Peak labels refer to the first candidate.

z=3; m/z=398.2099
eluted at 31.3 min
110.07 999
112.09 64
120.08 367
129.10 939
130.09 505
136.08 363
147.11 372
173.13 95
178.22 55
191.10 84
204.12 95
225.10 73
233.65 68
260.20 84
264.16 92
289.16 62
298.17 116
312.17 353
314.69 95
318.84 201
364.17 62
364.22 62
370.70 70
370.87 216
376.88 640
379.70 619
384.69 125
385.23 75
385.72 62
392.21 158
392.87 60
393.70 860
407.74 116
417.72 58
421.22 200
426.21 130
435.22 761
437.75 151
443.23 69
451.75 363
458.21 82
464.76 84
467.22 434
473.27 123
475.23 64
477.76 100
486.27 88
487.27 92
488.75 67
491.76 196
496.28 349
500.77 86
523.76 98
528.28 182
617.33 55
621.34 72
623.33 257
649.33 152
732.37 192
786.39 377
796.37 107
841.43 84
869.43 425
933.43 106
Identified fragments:
110.07  immonium H
129.10  y1-H2O
393.70  b6++
376.88  precursor-CH4SO+++
130.09  y1-NH3
467.22  b7++
869.43  b7-CH4SO
786.39  b6
147.11  y1
136.08  immonium Y
312.17  b5++
496.28  y8-CH4SO++
623.33  b5
528.28  y8++
392.21  precursor-H2O+++
384.69  b6-H2O++
933.43  b7
523.76  b8++
486.27  internal-SRIE
191.10  b3++
260.20  y2
458.21  b7-H2O++
225.10  b2
112.09  immonium R-NH3
364.17  b3-NH3
Candidate peptides:
#1 HSRIEYM(ox)IK | 99%
PTMs: oxidation on M7
Formula: C52H85N15O15S
Calculated mass: 1191.6070 Da
Error: +0.7 ppm
Matched intensity: 58%
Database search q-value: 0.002
Protein match: AP-1 complex subunit mu-1 (AP1M1, Q9BXS5)
Location: 288-296
Taxon: Homo sapiens
Residues whose order the peaks leave open: I4-E5

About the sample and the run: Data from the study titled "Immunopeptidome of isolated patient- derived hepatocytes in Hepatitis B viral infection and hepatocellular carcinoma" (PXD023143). Sample from Homo sapiens. Sample details: extract: HLA-I bound peptides (immunoprecipitation). No protease was added before measurement. The spectra come from Orbitrap Fusion Lumos, and fragmentation was by HCD.